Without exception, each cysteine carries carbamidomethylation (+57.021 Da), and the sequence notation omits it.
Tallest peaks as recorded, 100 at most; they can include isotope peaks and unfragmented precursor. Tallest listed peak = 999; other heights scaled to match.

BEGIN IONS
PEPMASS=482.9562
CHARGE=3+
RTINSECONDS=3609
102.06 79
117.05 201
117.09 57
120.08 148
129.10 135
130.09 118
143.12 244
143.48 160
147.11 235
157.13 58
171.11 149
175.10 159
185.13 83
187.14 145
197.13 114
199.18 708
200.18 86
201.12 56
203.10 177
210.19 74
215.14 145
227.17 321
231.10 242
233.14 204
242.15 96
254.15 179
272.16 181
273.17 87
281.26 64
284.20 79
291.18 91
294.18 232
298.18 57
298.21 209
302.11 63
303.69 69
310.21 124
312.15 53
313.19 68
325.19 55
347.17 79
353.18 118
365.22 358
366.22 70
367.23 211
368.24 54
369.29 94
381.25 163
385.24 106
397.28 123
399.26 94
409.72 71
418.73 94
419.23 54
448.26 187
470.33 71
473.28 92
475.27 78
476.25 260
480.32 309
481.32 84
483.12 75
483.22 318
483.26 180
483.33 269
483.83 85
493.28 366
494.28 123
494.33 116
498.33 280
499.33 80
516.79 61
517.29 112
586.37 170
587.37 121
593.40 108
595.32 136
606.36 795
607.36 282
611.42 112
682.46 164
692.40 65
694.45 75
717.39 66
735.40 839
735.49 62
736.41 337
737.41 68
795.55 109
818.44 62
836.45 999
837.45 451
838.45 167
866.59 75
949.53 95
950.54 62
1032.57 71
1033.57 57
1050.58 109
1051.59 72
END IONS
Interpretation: LIAVTITEIQAFK
Conf.: 0.99
Not ruled out: none in contention
Modified residues: none
Molecular formula: C68H115N15O19
Calculated monoisotopic mass: 1445.8494 Da
Source protein: Condensin complex subunit capg-1 (capg-1, G5EFJ4)
Organism: Caenorhabditis elegans
Precursor neutral mass: 1445.847 Da
Stretches of unproven order: none
What each peak is:
* 836.45 = y7
* 735.40 = y6
* 606.36 = y5
* 199.18 = a2
* 837.45 = y7 13C
* 493.28 = y4
* 365.22 = y3
* 736.41 = y6 13C
* 227.17 = b2
* 480.32 = b5-H2O
* 607.36 = y5 13C
* 498.33 = b5
* 476.25 = y4-NH3
* 143.12 = int AV-CO
* 231.10 = int TE
* 147.11 = y1
* 294.18 = y2
* 298.21 = b3
* 272.16 = int AVT
* 254.15 = int AVT-H2O
* 203.10 = int TE-CO
* 838.45 = y7 13C2
* 171.11 = int AV
* 120.08 = F immonium
* 215.14 = int TI
* 187.14 = int TI-CO
* 129.10 = y1-H2O
* 494.28 = y4 13C
* 397.28 = b4
* 130.09 = y1-NH3
* 197.13 = int TI-H2O
* 1050.58 = y9
* 593.40 = b6-H2O
* 385.24 = int IAVT
* 242.15 = int IQ
* 949.53 = y8
* 418.73 = y7^2+
* 369.29 = a4
* 200.18 = a2 13C
* 481.32 = b5-H2O 13C
* 185.13 = int IA
* 499.33 = b5 13C
* 347.17 = int QAF
* 102.06 = E immonium
* 284.20 = int IAV
* 475.27 = y8^2+
* 694.45 = b7-H2O
* 1051.59 = y9 13C
* 409.72 = y7-H2O^2+
* 470.33 = a5
* 1032.57 = y9-H2O
* 366.22 = y3 13C
* 303.69 = y5^2+
* 313.19 = int IQA
* 737.41 = y6 13C2
* 717.39 = y6-H2O
* 950.54 = y8 13C
* 818.44 = y7-H2O
* 516.79 = y9-H2O^2+
* 157.13 = int IA-CO
* 1033.57 = y9-H2O 13C
* 201.12 = int VT
* 419.23 = y7^2+ 13C

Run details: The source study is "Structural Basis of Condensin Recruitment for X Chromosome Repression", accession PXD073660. Sample: Caenorhabditis elegans. Experimental condition: treatment: BS3 cross-linking; dose: 0.5 mM BS3; extract: in-gel trypsin digest of cross-linked bands. The protein sample was treated with trypsin for digestion. Instrument of acquisition: Orbitrap Ascend.